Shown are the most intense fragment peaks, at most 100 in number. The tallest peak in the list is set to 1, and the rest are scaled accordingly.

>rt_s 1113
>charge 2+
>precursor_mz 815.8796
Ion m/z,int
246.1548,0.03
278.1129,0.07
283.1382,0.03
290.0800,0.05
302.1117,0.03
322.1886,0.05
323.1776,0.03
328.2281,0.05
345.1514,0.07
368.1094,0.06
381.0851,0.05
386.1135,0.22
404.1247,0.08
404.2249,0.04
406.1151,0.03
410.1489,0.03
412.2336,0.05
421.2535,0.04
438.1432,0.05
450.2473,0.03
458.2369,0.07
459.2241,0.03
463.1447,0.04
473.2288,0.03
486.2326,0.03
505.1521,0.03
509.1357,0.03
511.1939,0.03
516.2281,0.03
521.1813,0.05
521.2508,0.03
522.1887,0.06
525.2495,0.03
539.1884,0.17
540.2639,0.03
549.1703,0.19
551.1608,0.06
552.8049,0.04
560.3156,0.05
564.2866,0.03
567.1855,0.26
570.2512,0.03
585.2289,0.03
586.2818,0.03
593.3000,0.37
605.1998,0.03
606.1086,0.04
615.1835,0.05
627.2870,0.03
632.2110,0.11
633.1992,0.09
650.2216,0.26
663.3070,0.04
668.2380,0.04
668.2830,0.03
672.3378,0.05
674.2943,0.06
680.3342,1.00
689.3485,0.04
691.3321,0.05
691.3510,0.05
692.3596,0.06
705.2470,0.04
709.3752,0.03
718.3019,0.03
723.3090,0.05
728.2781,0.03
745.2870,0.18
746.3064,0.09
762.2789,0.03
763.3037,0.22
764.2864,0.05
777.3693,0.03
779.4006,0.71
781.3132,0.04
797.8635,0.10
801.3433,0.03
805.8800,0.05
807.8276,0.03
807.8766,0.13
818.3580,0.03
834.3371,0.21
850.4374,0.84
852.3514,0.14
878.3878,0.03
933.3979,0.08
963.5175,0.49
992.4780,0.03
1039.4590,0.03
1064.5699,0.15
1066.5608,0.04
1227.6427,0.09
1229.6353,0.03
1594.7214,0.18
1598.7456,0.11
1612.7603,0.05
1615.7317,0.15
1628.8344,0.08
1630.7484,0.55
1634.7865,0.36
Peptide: EC[+57.0215]NYTLAVSGDVFR (0.99)
Formula: C70H107N19O24S
Calculated monoisotopic mass: 1629.7457 Da
Share of listed intensity explained: 62%
Cleavages seen: 10 of 13
From protein: Vacuolar cation-transporting ATPase YPK9 (YPK9, Q12697)
Residues: 1123-1136
Species: Saccharomyces cerevisiae
Residues whose order the peaks leave open: E1-C2, G10-D11, F13-R14
Peak labels: internal NY (278.1129), b2 (290.0800), y2 (322.1886), b3-H2O (386.1135), b3 (404.1247), y3-NH3 (404.2249), y3 (421.2535), internal C[+57.0215]NY (438.1432), a4 (539.1884), b4-H2O (549.1703), b4 (567.1855), y5 (593.3000), b5-H2O (650.2216), y6-NH3 (663.3070), b5 (668.2380), y6 (680.3342), b6-H2O (763.3037), b6-NH3 (764.2864), y7 (779.4006), b6 (781.3132), b7-H2O (834.3371), y8 (850.4374), b7 (852.3514), b8-H2O (933.3979), y9 (963.5175), y10 (1064.5699), y11 (1227.6427), precursor (1630.7484)

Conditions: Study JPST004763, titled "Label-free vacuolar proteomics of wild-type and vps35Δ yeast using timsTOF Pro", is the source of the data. In terms of species, the sample is from Saccharomyces cerevisiae. The sample: strain: BY4741; material: isolated vacuoles; genotype: vps35 deletion; time: stationary phase. Digestion enzyme: trypsin. Recorded on timsTOF Pro.